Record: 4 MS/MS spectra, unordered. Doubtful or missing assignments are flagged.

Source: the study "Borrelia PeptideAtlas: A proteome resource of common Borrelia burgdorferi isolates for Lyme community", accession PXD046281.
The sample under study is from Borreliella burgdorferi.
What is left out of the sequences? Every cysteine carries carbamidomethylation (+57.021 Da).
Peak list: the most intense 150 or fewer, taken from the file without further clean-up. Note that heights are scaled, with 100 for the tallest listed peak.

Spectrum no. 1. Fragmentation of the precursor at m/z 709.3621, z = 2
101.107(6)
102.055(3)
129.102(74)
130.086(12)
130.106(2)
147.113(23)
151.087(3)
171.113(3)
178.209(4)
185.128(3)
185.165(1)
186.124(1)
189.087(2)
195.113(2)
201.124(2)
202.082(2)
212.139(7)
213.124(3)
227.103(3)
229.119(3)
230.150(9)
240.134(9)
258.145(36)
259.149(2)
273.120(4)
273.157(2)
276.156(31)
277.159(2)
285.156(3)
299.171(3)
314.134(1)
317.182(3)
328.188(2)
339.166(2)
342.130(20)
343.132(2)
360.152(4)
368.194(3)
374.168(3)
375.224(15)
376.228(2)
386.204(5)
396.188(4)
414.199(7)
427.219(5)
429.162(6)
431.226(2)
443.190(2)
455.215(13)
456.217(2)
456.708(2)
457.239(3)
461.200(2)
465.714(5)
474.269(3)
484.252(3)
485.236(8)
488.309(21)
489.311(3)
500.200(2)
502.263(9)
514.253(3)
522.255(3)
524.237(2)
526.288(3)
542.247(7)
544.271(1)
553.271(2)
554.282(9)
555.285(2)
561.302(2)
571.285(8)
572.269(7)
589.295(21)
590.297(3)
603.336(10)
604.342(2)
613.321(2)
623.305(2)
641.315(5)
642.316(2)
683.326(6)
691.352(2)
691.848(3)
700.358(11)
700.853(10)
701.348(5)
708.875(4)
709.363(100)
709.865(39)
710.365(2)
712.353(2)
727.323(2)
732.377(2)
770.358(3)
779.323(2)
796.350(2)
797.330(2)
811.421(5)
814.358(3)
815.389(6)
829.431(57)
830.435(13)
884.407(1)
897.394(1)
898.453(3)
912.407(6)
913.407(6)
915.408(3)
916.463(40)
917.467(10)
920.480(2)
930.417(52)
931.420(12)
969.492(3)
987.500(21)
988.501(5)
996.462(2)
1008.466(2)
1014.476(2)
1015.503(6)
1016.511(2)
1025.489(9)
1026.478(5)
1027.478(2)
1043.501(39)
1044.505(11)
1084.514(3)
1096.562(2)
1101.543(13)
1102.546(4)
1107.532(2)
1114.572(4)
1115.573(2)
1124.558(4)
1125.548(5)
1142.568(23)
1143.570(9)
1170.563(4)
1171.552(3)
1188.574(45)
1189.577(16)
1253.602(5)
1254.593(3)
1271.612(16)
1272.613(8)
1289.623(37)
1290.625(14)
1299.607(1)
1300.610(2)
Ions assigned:
parent 2+: 709.363
y1-H2O: 129.102
b8: 930.417
b9: 1043.501
parent 2+ M+1: 709.865
y2-H2O: 258.145
y2: 276.156
b10: 1142.568
y1: 147.113
y4: 488.309
b11: 1271.612
y3: 375.224
y1-NH3: 130.086
b8 M+1: 931.420
b9 M+1: 1044.505
parent-H2O 2+: 700.358
parent-H2O 2+ M+1: 700.853
y5: 603.336
b9-H2O: 1025.489
b10 M+1: 1143.570
b11 M+1: 1272.613
b7: 815.389
K immonium: 101.107
b8-H2O M+1: 913.407
a9: 1015.503
b8-H2O: 912.407
b8 2+: 465.714
b9-NH3: 1026.478
parent-H2O 2+ M+2: 701.348
b11-H2O: 1253.602
b10-NH3: 1125.548
a10: 1114.572
b10-H2O: 1124.558
b2: 229.119
y4 M+1: 489.311
E immonium: 102.055
b11-H2O M+1: 1254.593
b9 2+: 522.255
parent 2+ M+2: 710.365
y1-H2O M+1: 130.106
y6: 732.377
b3: 328.188
y2 M+1: 277.159
a10 M+1: 1115.573
a2: 201.124
a9 M+1: 1016.511
b8-H2O 2+: 456.708
b9-NH3 M+1: 1027.478
y2-H2O M+1: 259.149
y3 M+1: 376.228
y5 M+1: 604.342
Proposed peptide: LDVRDSEN(+0.98)LVEK
How sure: 0.99

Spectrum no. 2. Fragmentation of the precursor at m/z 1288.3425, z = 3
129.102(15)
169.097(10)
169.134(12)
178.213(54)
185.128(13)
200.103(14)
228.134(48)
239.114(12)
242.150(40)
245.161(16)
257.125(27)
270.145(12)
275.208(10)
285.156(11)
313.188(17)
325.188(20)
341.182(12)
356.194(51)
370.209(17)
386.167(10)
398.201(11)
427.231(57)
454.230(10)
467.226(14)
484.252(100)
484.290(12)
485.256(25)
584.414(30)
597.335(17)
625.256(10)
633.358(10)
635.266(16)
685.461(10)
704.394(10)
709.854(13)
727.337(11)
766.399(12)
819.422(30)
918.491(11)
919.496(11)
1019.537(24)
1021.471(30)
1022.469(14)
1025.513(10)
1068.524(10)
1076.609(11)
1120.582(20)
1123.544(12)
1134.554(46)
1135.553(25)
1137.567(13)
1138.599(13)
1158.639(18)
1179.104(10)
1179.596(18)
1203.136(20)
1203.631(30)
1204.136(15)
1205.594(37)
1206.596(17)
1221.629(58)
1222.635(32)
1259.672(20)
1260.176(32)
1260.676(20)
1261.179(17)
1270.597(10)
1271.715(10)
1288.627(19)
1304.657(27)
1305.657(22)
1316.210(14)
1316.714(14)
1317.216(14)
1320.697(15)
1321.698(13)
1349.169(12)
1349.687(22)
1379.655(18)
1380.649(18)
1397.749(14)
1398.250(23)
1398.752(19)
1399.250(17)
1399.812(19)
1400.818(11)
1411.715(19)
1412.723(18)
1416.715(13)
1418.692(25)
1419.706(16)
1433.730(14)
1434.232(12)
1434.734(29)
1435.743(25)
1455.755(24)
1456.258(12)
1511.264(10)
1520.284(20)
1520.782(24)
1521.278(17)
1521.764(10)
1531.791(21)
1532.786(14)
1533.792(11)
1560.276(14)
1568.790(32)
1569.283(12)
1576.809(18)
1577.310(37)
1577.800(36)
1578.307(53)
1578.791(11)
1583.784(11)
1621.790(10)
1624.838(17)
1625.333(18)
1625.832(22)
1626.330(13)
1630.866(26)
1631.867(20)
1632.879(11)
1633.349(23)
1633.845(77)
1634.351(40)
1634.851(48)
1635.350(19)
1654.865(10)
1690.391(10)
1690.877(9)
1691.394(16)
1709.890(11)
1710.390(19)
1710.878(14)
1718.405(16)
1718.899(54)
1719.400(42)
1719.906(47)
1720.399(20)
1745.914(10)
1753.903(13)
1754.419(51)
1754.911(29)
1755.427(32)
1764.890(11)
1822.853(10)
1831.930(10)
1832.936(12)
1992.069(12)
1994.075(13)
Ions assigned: -
Proposed peptide: no reliable match

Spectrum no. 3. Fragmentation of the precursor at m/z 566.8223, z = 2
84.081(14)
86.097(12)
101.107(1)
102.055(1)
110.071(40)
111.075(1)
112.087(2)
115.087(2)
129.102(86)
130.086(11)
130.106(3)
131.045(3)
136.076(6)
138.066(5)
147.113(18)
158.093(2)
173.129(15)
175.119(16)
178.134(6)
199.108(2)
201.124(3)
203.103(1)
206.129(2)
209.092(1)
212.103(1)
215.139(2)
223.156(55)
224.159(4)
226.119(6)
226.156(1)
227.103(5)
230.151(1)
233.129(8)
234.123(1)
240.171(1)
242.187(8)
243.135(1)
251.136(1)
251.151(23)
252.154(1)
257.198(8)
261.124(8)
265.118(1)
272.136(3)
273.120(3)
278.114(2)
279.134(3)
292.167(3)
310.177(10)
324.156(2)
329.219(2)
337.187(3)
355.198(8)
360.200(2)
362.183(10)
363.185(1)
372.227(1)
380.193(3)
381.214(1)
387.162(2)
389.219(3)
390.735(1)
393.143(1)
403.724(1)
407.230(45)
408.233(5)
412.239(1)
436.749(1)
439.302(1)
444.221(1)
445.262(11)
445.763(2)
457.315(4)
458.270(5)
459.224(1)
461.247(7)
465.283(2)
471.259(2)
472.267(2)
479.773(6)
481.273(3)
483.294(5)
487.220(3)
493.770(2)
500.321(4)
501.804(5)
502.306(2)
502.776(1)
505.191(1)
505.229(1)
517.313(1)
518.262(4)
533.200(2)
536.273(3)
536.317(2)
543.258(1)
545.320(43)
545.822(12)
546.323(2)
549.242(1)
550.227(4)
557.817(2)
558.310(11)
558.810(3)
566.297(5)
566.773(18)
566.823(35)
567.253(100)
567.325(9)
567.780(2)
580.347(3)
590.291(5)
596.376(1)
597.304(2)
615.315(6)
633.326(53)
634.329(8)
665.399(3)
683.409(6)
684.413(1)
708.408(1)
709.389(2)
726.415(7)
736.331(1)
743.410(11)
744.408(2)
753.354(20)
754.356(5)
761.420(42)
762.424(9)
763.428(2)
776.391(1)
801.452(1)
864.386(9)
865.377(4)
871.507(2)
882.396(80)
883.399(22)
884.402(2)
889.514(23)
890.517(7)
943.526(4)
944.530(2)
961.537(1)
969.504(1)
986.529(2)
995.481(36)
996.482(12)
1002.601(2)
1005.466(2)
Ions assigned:
y1-H2O: 129.102
y5: 633.326
y3: 407.230
y6: 761.420
y7: 889.514
y1: 147.113
K-NH3 immonium: 84.081
L/I immonium: 86.097
y6-H2O: 743.410
parent-NH3 2+ M+1: 558.310
y7 2+: 445.262
y1-NH3: 130.086
y2: 310.177
y6 M+1: 762.424
y5 M+1: 634.329
int KPE: 355.198
y7 M+1: 890.517
y5-H2O: 615.315
Y immonium: 136.076
int KKPE: 483.294
y8 2+: 501.804
y3 M+1: 408.233
y4-H2O: 518.262
int PEPY: 487.220
y1-H2O M+1: 130.106
y4: 536.273
y2-H2O: 292.167
y3-H2O: 389.219
parent-NH3 2+ M+2: 558.810
int KPE-H2O: 337.187
y6-H2O M+1: 744.408
y7 2+ M+1: 445.763
int PEP: 324.156
a2: 215.139
y8 2+ M+1: 502.306
parent-NH3 2+: 557.817
y8: 1002.601
y6 M+2: 763.428
y7-H2O: 871.507
y7-NH3 2+: 436.749
K immonium: 101.107
b2: 243.135
b5: 596.376
y6 2+: 381.214
a1: 102.055
Proposed peptide: (+42.01)-SLKKPEPYK selected as M+1
How sure: 0.99

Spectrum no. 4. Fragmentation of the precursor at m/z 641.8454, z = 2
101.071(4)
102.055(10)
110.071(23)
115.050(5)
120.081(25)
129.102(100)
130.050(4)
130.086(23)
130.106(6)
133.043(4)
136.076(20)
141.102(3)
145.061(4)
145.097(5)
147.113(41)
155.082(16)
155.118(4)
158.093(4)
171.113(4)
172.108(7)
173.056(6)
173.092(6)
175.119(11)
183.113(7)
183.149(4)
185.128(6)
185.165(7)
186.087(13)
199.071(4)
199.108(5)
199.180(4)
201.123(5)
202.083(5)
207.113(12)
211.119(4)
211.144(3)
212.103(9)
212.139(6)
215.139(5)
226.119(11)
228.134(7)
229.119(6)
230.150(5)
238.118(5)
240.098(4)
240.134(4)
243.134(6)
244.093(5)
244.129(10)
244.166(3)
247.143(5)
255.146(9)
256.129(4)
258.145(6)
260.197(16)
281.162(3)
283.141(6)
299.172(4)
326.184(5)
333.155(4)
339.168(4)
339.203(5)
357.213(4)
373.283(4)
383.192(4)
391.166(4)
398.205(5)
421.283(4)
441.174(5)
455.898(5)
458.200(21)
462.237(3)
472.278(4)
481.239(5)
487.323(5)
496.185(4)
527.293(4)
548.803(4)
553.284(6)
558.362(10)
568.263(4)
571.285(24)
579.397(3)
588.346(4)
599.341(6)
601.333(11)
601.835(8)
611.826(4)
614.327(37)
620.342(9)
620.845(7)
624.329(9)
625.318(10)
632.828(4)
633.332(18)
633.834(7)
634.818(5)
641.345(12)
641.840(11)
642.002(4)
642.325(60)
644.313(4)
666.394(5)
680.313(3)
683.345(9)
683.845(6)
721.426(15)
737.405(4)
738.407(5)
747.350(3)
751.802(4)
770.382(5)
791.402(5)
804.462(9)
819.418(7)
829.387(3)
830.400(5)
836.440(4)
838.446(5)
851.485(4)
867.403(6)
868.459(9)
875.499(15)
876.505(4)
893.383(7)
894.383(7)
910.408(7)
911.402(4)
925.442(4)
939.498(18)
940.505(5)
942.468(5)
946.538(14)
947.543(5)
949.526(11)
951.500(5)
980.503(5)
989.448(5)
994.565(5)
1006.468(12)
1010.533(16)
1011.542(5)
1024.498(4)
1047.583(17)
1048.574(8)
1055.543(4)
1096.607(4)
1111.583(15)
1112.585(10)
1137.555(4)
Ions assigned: -
Proposed peptide: none found